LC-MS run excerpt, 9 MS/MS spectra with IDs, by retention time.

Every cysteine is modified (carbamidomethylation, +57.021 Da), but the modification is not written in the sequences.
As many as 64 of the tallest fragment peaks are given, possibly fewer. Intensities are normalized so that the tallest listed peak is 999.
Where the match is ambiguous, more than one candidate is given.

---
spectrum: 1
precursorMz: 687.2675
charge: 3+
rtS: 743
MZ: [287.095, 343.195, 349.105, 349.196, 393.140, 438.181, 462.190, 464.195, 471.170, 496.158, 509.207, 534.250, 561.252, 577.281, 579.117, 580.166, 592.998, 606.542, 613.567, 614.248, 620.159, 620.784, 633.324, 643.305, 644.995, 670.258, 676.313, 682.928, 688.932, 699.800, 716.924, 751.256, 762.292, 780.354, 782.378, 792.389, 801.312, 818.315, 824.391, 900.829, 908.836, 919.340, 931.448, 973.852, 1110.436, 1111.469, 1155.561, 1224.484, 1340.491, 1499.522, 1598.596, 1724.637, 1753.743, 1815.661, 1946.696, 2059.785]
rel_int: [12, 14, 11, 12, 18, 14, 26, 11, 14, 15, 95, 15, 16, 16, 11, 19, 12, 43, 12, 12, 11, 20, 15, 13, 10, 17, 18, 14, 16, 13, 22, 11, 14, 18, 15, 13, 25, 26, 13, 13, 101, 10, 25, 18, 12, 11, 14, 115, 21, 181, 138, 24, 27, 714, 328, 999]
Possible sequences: {"IMGCVCDGGYEGHDCSSR": "99%"}
Chemical formula: C79H122N26O31S4 | Theoretical neutral mass: 2058.7652 Da | Bonds covered: 9 of 17 | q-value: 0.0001 | Order taken from the database: G3-C4, Y10-E11, G12-D14, C15-R18
Peak labels: 393.14 -> int DGGY, 462.19 -> b4+, 509.21 -> y4+, 561.25 -> b5+, 670.26 -> y12++, 818.32 -> y7+, 973.85 -> y17++, 1110.44 -> y9+, 1224.48 -> y11+, 1499.52 -> y13+, 1598.60 -> y14+, 1815.66 -> y16+, 1946.70 -> y17+, 2059.79 -> prec+

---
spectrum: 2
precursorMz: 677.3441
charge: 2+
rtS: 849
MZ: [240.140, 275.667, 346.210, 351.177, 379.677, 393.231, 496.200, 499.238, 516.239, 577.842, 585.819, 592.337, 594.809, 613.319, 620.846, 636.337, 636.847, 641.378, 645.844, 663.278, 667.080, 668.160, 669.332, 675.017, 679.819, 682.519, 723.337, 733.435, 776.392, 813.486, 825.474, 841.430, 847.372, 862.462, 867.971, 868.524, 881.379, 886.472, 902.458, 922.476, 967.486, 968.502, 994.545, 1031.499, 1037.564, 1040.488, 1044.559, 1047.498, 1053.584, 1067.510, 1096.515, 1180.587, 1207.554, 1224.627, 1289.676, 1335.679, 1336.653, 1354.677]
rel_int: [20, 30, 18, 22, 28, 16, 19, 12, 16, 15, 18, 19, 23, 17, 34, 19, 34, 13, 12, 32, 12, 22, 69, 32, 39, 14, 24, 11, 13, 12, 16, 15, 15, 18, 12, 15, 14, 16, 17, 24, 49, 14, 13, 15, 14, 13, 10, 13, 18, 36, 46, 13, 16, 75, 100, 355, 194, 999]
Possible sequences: {"EKEM(+15.99)EAFLAAAK": "90%"}
Chemical formula: C59H96N14O20S | Theoretical neutral mass: 1352.6646 Da | Bonds covered: 6 of 11 | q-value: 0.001 | Order taken from the database: M4-E5, A6-F7, L8-A11
Peak labels: 346.21 -> y7++, 663.28 -> b5+, 881.38 -> b7+, 967.49 -> y9+, 1047.50 -> b9-H2O+, 1096.52 -> y10+, 1207.55 -> b11+, 1224.63 -> y11+

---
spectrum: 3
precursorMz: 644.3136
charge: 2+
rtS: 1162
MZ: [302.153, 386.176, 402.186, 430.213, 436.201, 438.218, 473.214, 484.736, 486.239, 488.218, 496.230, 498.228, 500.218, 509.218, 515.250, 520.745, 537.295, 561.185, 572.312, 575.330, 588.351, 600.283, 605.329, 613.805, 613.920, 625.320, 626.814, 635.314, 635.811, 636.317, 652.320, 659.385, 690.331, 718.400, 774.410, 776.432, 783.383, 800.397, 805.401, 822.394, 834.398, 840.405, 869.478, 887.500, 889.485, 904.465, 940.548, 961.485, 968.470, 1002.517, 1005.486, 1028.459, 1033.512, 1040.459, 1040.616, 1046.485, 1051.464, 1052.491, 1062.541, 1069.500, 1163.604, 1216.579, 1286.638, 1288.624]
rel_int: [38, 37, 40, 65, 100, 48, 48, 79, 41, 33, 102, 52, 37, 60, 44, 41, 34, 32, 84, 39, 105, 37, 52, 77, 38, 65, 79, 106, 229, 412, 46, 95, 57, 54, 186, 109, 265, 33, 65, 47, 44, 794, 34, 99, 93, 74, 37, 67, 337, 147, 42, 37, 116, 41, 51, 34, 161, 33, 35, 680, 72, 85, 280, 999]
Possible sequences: {"AFTQGFTVM(+15.99)NR": "99%"}
Chemical formula: C56H86N16O17S | Theoretical neutral mass: 1286.6078 Da | Bonds covered: 7 of 10 | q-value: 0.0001 | Order taken from the database: T7-V8, M9-R11
Peak labels: 302.15 -> b3-H2O+, 430.21 -> b4-H2O+, 436.20 -> y3+, 484.74 -> y8++, 488.22 -> b5-NH3+, 600.28 -> y10-NH3++, 635.31 -> prec-H2O++, 636.32 -> y5+, 652.32 -> b6+, 783.38 -> y6+, 822.39 -> y7-H2O+, 840.41 -> y7+, 904.47 -> y8-CH4SO+, 968.47 -> y8+, 1052.49 -> y9-NH3+, 1069.50 -> y9+, 1216.58 -> y10+

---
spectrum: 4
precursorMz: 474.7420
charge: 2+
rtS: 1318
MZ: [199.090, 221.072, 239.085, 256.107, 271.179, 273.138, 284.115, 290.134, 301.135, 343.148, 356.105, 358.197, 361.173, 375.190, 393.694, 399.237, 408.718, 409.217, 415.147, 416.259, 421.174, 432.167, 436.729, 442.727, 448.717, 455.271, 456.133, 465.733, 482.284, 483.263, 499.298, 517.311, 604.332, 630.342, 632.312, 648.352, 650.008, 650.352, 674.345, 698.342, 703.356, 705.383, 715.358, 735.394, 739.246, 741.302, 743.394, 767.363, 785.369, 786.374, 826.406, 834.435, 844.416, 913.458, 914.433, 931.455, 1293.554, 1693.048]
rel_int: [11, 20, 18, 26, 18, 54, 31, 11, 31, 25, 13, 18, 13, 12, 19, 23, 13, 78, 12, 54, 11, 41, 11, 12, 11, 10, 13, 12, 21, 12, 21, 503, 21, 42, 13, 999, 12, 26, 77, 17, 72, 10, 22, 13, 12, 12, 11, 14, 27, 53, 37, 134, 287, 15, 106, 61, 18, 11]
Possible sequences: {"NWMTQIR": "99%"}
Chemical formula: C41H65N13O11S | Theoretical neutral mass: 947.4647 Da | Bonds covered: 4 of 6 | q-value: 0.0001 | Order taken from the database: Q5-R7
Peak labels: 271.18 -> y2-NH3+, 273.14 -> a2+, 301.14 -> b2+, 399.24 -> y3-NH3+, 408.72 -> y6-H2O++, 415.15 -> b3-NH3+, 416.26 -> y3+, 432.17 -> b3+, 465.73 -> prec-H2O++, 499.30 -> y4-H2O+, 517.31 -> y4+, 630.34 -> y5-H2O+, 648.35 -> y5+, 834.44 -> y6+

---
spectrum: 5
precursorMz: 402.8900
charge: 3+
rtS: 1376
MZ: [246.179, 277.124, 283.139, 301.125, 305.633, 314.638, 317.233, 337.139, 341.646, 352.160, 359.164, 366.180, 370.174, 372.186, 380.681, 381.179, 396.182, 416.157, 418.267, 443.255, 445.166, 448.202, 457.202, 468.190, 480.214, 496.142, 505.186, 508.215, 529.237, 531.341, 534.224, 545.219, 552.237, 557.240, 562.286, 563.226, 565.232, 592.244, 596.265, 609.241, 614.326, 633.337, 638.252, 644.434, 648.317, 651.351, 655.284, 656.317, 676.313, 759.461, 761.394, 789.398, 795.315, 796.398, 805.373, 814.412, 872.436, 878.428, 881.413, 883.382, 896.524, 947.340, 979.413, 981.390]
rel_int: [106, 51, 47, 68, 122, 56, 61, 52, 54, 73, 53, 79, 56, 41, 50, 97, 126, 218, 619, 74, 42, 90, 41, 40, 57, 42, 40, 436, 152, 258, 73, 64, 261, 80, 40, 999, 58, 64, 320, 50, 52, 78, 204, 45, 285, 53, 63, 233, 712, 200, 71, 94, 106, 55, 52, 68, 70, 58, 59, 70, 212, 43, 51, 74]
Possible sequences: {"FYHDLITAVK": "99%"}
Chemical formula: C58H87N13O15 | Theoretical neutral mass: 1205.6445 Da | Bonds covered: 6 of 9 | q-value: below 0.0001 | Order taken from the database: F1-Y2, T7-A8, V9-K10
Peak labels: 246.18 -> y2+, 283.14 -> a2+, 366.18 -> int HDL, 416.16 -> int YHD, 418.27 -> y4+, 448.20 -> b3+, 531.34 -> y5+, 545.22 -> b4-H2O+, 563.23 -> b4+, 644.43 -> y6+, 648.32 -> a5+, 676.31 -> b5+, 759.46 -> y7+, 789.40 -> b6+, 872.44 -> b7-H2O+, 896.52 -> y8+

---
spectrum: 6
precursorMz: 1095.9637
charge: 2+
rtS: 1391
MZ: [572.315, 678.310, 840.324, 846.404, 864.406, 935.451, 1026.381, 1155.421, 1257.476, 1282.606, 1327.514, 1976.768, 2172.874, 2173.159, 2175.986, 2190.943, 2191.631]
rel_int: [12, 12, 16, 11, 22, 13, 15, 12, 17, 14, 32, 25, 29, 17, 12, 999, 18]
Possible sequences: {"TLNSFDSVATEDASECSSDR": "90%"}
Chemical formula: C86H135N25O40S | Theoretical neutral mass: 2189.9019 Da | Bonds covered: 7 of 19 | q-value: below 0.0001 | Order taken from the database: T1-L2, N3-D6, S7-V8, D12-A13, S14-R20
Peak labels: 678.31 -> b6+, 840.32 -> y7+, 846.40 -> b8-H2O+, 864.41 -> b8+, 935.45 -> b9+, 1026.38 -> y9+, 1155.42 -> y10+, 1327.51 -> y12+, 1976.77 -> y18+

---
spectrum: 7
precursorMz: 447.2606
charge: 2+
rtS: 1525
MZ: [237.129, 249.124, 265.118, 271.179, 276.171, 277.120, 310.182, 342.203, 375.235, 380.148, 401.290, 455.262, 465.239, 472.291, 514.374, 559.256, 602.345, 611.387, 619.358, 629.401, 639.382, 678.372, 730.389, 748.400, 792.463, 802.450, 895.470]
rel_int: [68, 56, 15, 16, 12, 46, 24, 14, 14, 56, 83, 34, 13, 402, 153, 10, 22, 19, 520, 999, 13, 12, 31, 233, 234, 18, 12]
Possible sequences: {"TYDILIR": "95%"}
Chemical formula: C41H68N10O12 | Theoretical neutral mass: 892.5018 Da | Bonds covered: 4 of 6 | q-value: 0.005 | Order taken from the database: L5-R7
Peak labels: 237.13 -> a2+, 265.12 -> b2+, 271.18 -> y2-NH3+, 342.20 -> int DIL, 380.15 -> b3+, 401.29 -> y3+, 514.37 -> y4+, 611.39 -> y5-H2O+, 629.40 -> y5+, 792.46 -> y6+
Probable co-eluting peptide: FEFPVTR, charge 2, m/z 448.24; its peaks: 277.12 -> b2+, 375.24 -> y3+, 472.29 -> y4+, 619.36 -> y5+, 748.40 -> y6+

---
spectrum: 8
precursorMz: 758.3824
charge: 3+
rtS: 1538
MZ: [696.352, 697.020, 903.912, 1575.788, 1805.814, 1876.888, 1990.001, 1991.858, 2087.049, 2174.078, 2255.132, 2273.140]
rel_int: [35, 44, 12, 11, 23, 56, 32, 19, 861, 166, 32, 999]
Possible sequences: {"VSPLADDKVNELCDKIEAEK": "90%"}
Chemical formula: C96H161N25O36S | Theoretical neutral mass: 2272.1257 Da | Bonds covered: 5 of 19 | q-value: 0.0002 | Order taken from the database: A5-D7, K8-K20
Peak labels: 696.35 -> y18+++, 1575.79 -> y13+, 1876.89 -> y16+, 1990.00 -> y17+, 2087.05 -> y18+, 2174.08 -> y19+, 2273.14 -> prec+

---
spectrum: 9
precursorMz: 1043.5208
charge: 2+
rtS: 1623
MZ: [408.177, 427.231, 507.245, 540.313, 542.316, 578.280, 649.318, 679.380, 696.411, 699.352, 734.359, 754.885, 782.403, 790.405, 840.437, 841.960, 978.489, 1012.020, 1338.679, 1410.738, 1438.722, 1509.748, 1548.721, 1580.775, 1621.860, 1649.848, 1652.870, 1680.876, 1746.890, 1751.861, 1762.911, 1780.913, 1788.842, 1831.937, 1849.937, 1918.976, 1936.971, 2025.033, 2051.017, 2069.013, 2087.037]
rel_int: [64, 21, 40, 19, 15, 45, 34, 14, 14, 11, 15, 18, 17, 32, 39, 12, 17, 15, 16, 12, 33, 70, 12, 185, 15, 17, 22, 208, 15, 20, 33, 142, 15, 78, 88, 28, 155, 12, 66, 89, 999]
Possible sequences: {"LNAQIGVDTHAAM(+15.99)VAAVTSSN": "90%"}
Chemical formula: C86H144N26O32S | Theoretical neutral mass: 2085.0161 Da | Bonds covered: 8 of 20 | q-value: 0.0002 | Order taken from the database: L1-Q4, G6-V7, D8-M13, T18-N21
Peak labels: 408.18 -> y4+, 427.23 -> b4+, 507.25 -> y5+, 540.31 -> b5+, 578.28 -> y6+, 649.32 -> y7+, 679.38 -> b7-NH3+, 696.41 -> b7+, 754.89 -> b15++, 790.41 -> b16++, 1338.68 -> b13+, 1762.91 -> b18-NH3+, 1849.94 -> b19-NH3+, 1936.97 -> b20-NH3+

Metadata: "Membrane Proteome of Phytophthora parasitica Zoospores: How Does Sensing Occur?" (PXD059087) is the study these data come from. Sample: Phytophthora nicotianae. The study asks which membrane proteins of Phytophthora parasitica zoospores could mediate environmental sensing, and whether they are polarized between flagella and cell body. Flagella and cell bodies were separated by vortexing, enriched for membrane proteins, gel-fractionated into bands and analysed by label-free LC-MS/MS in four biological replicates per fraction. Recorded for this sample: material: zoospore flagella membrane fraction; time: zoospore stage; medium: V8 liquid medium, then 2% water agar for 7 days, zoospores released in water; extract: membrane-enriched (Mem-PER), SDS-PAGE gel band in-gel tryptic digest. Protease: trypsin. Instrument | timsTOF Pro.